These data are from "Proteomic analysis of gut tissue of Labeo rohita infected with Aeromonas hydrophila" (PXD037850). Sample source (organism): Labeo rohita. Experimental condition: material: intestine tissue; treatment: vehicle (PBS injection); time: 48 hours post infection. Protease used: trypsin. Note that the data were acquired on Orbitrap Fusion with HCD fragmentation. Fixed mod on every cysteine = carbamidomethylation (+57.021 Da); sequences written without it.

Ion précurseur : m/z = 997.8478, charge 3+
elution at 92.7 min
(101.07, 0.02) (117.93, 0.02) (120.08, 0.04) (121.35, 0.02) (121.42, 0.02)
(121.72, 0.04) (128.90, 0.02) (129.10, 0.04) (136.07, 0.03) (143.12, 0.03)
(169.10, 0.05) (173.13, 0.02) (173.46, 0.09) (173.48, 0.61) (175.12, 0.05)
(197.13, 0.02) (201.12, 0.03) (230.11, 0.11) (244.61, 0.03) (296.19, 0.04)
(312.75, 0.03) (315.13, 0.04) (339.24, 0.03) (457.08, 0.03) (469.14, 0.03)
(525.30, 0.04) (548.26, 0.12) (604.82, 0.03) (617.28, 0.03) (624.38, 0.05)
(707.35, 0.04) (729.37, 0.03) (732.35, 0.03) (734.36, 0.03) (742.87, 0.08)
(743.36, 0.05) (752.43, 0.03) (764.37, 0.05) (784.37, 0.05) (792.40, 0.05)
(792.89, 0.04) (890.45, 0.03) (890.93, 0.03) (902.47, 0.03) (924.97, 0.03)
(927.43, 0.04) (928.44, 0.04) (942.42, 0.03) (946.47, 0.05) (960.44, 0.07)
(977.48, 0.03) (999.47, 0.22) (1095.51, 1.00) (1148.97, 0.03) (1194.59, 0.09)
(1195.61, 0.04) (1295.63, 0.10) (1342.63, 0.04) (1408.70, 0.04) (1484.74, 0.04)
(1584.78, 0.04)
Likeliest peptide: GLAQDFAEQPIKDAVITVPAYFNQAER
Certainty: 0.90
PTMs: none; Theoretical neutral mass: 2990.5138 Da; Matched intensity: 53%; Bond coverage: 10 of 26; Stretches of unproven order: G1-Q9, P10-D13, P19-A20, F22-E26
Peaks accounted for:
- 101.07: imm Q
- 120.08: imm F
- 136.07: imm Y
- 143.12: a2
- 169.10: internal PA
- 173.13: internal TV-28
- 175.12: y1
- 197.13: internal VP
- 201.12: internal TV
- 315.13: internal AQD
- 339.24: internal PIK
- 525.30: internal PIKDA
- 548.26: y9^2+
- 707.35: b13^2+
- 734.36: b14-17^2+
- 742.87: b14^2+
- 764.37: y6
- 792.40: b15^2+
- 902.47: y16-18^2+
- 927.43: y7
- 928.44: y7 isotope
- 942.42: b9-18
- 960.44: b9
- 1095.51: y9
- 1194.59: y10
- 1295.63: y11
- 1408.70: y12
- 1484.74: b14